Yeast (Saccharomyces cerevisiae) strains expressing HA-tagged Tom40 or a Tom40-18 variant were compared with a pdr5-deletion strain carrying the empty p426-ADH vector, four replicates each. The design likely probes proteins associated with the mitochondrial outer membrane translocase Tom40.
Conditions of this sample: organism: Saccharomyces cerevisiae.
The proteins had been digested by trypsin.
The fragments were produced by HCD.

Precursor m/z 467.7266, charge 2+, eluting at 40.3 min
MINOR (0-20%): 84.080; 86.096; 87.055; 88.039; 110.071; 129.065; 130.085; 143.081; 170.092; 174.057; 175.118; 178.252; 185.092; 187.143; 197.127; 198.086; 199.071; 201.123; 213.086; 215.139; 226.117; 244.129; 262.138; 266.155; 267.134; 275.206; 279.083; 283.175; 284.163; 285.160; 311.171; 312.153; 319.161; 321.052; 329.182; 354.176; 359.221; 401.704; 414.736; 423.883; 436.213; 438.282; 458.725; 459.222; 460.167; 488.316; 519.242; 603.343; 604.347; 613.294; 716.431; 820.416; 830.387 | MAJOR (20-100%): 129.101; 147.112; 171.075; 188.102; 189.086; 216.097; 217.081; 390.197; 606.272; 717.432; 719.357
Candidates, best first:
- NTISEAGDK - 99%
Intensity explained: 68%; Bonds covered: 8 of 8; Precursor neutral mass: 933.439 Da; Order taken from the database: none
Matched peaks: 606.27 [y6] | 719.36 [y7] | 188.10 [a2] | 216.10 [b2] | 129.10 [y1-H2O] | 390.20 [y4] | 217.08 [int SE] | 189.09 [int SE-CO] | 147.11 [y1] | 86.10 [L/I immonium] | 319.16 [y3] | 198.09 [b2-H2O] | 519.24 [y5] | 130.09 [y1-NH3] | 197.13 [int TI-H2O] | 187.14 [int TI-CO] | 459.22 [precursor-NH3++] | 84.08 [K-NH3 immonium] | 311.17 [b3-H2O] | 262.14 [y2] | 458.73 [precursor-H2O++] | 87.06 [a1] | 201.12 [int IS] | 88.04 [D immonium] | 215.14 [int TI] | 312.15 [b3-NH3] | 329.18 [b3] | 199.07 [b2-NH3] | 820.42 [y8] | 129.07 [int AG] | 401.70 [y8-H2O++] | 244.13 [y2-H2O]